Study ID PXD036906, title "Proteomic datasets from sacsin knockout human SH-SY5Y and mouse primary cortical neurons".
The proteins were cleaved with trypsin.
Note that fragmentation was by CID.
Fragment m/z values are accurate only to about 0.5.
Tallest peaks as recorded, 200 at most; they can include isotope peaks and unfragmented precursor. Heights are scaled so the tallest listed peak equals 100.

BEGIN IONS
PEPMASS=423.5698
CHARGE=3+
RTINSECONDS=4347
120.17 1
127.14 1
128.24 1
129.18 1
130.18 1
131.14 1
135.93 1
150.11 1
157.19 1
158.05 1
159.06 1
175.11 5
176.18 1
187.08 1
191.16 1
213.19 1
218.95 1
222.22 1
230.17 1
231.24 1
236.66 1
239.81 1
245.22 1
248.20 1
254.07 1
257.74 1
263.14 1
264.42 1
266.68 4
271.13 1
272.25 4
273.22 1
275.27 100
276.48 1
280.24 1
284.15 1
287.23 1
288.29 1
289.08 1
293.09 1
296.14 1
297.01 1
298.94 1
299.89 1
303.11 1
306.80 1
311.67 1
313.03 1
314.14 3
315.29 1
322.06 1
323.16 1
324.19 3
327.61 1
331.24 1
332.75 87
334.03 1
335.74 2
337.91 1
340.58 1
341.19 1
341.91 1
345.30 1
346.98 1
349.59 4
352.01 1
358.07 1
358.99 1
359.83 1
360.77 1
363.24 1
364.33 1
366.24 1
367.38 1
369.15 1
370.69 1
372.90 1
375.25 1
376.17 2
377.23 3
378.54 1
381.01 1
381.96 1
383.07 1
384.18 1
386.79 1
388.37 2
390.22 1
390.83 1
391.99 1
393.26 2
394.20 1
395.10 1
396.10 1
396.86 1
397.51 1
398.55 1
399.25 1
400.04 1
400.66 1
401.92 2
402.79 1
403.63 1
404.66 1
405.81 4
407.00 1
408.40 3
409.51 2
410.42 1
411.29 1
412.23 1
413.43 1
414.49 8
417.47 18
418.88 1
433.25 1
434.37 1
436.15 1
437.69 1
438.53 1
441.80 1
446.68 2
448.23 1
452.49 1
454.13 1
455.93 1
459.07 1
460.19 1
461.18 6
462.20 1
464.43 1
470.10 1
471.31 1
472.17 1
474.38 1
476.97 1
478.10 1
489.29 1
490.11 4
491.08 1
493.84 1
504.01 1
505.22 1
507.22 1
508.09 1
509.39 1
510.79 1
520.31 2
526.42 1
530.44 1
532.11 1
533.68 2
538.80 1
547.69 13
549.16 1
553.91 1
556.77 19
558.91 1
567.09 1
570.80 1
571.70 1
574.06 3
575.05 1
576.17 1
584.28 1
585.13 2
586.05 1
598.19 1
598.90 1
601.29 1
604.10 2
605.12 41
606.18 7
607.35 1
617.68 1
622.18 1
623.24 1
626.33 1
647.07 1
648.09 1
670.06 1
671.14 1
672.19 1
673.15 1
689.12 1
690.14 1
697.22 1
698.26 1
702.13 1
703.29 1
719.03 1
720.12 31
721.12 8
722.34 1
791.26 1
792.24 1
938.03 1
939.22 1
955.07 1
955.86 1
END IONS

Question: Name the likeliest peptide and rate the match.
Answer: [TMT6plex]-FLDDAFRR
How sure: 99%
Alternative assignments: none

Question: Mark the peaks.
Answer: y1 (175.11), y4^2+ (275.27), y2-17 (314.14), y5^2+ (332.75), b1 (377.23), parent-18^3+ (417.47), y7^2+ (446.68), b2 (490.11), b2 iso1 (491.08), b7^2+ (547.69), b3 (605.12), b3 iso1 (606.18), b4 (720.12), b4 iso1 (721.12)

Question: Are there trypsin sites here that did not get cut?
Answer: n = 1; after R7.

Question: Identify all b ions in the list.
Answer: b1, b2, b3, b4 and b7.

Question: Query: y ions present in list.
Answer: y1, y4, y5 and y7.

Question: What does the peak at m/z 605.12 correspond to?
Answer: Assignment for m/z 605.12: b3, i.e. the first 3 residues (FLD), charge 1+.